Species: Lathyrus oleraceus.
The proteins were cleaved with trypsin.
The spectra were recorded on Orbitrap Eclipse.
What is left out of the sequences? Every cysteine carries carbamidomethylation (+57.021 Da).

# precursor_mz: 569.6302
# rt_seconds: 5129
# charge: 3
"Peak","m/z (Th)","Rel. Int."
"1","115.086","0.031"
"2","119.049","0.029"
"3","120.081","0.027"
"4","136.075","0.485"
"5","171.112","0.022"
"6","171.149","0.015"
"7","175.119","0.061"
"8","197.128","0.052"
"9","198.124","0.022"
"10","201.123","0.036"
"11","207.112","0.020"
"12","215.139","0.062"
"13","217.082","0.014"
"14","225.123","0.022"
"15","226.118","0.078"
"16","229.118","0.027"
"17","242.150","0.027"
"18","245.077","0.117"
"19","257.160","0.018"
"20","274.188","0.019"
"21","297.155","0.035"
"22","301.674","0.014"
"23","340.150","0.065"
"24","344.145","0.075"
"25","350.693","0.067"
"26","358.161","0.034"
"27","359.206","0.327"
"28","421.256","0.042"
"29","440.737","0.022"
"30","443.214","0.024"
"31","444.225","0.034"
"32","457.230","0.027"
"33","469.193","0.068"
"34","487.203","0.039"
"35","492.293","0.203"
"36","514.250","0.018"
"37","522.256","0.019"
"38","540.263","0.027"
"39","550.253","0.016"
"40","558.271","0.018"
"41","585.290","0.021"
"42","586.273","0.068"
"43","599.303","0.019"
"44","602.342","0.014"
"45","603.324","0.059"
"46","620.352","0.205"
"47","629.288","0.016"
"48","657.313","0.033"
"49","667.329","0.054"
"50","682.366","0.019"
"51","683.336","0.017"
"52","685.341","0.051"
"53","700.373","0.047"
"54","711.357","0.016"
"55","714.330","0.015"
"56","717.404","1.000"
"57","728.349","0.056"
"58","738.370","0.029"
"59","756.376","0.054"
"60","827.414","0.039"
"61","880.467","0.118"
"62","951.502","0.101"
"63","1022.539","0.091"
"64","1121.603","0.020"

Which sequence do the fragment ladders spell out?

With m/z 569.6302 and charge 3+, the precursor has a neutral mass of 1705.869 Da.

From a start of water plus a proton (19.018), the y ions read from the C-terminal end:
y1 175.119: +156.101 = R
y2 274.188: +99.069 = V
y3 421.256: +147.068 = F
y4 492.293: +71.037 = A
y5 620.352: +128.059 = Q
y6 717.404: +97.052 = P
y7 880.467: +163.063 = Y
y8 951.502: +71.035 = A
y9 1022.539: +71.037 = A
y10 1121.603: +99.064 = V
Step from the final y ion to the whole peptide (MH+): 585.27 = a gap, left open

The b ions, taken from the N-terminus, build up from a proton (1.007):
b? 358.161: +357.154 = a gap, left open
b? 487.203: +129.042 = E
b? 586.273: +99.070 = V
b? 685.341: +99.068 = V
b? 756.376: +71.035 = A
b? 827.414: +71.038 = A

Sequence with mass gaps: <357.154>EVVAAYPQAFVR.

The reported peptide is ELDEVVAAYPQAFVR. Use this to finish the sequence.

357.154 Da is ELD, whose residues add up to 357.154.
Whole peptide: calculated 1705.868 Da, measured 1705.869.

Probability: 0.99
Assigned peaks:
120.081,imm. F
136.075,imm. Y
171.112,int(VA)
175.119,y1
198.124,int(PQ-CO)
201.123,int(LD-CO)
215.139,a2
217.082,int(DE-CO)
225.123,b2-H2O
226.118,int(PQ)
229.118,int(LD)
242.150,int(VAA)
245.077,int(DE)
257.160,y2-NH3
274.188,y2
297.155,int(PQA)
340.150,b3-H2O
344.145,int(DEV)
350.693,y6-NH3(2+)
358.161,b3
359.206,y6(2+)
421.256,y3
440.737,y7(2+)
443.214,int(DEVV)
444.225,int(PQAF)
457.230,int(LDEV)
469.193,b4-H2O
487.203,b4
492.293,y4
586.273,b5
603.324,y5-NH3
620.352,y5
667.329,b6-H2O
685.341,b6
700.373,y6-NH3
717.404,y6
738.370,b7-H2O
756.376,b7
827.414,b8
880.467,y7
951.502,y8
1022.539,y9
1121.603,y10